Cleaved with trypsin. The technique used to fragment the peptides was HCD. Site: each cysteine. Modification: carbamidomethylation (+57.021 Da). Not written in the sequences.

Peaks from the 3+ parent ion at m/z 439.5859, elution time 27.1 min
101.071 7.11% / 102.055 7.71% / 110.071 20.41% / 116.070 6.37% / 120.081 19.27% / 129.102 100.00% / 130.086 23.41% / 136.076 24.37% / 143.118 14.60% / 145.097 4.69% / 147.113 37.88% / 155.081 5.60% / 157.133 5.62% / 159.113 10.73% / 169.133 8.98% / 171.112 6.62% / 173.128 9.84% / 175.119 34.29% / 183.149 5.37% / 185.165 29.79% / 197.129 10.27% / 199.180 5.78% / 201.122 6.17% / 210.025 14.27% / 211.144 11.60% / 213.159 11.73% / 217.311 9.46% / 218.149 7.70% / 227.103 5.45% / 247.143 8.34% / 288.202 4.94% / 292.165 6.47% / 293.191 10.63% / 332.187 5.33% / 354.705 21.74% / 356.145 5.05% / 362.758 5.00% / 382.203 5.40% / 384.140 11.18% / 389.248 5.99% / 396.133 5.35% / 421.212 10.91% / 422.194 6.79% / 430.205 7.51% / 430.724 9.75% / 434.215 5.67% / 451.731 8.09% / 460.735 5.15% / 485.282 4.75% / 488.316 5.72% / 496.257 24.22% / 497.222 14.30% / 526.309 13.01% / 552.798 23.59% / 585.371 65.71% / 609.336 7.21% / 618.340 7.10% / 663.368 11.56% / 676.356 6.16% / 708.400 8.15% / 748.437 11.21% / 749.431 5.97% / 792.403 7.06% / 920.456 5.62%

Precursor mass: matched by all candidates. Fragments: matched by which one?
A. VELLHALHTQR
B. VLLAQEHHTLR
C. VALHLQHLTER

Which one? B, VLLAQEHHTLR. Ion types: b and y; matched: 2 for A, 12 for B and 3 for C.

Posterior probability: 99%
Marked peaks: 101.071 [imm Q], 102.055 [imm E], 110.071 [imm H], 175.119 [y1], 185.165 [a2], 213.159 [b2], 288.202 [y2], 332.187 [y5 2+], 389.248 [y3], 451.731 [y7-H2O 2+], 460.735 [y7 2+], 496.257 [y8 2+], 526.309 [y4], 552.798 [y9 2+], 609.336 [y10 2+], 663.368 [y5], 792.403 [y6]